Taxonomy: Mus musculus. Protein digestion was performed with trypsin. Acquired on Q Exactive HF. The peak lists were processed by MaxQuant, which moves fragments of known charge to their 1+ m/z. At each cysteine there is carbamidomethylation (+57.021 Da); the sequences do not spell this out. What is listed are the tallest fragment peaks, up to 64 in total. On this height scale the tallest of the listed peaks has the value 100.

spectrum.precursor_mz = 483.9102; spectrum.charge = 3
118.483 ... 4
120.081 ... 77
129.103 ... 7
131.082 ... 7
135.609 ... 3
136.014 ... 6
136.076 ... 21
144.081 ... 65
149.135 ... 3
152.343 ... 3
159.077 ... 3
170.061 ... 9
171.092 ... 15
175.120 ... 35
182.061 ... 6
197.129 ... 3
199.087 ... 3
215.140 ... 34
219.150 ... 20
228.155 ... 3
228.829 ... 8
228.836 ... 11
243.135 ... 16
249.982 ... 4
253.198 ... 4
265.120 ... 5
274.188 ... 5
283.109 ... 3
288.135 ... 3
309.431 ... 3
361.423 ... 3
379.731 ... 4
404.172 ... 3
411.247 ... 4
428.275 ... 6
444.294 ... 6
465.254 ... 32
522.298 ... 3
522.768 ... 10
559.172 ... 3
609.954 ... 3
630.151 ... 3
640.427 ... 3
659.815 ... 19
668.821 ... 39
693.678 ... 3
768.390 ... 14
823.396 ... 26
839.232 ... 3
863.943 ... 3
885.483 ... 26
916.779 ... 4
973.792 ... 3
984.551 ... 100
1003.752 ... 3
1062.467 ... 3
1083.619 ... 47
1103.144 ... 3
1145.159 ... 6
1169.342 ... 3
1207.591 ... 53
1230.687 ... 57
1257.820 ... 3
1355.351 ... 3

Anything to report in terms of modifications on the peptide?
None.

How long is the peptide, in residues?
11 residues in total.

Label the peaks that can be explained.
y1	175.120
y3	428.275
y5	640.427
y7^2	465.254
y8^2	522.768
y9	1207.591
y10^2	668.821
b2	243.135
y3-NH3	411.247
y10-H2O^2	659.815
a2	215.140
Y immonium	136.076

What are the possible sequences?
IEYDCELVPRR, probability 99%

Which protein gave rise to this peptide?
Protein RCC2 (Rcc2, Q8BK67), residues 299 to 309.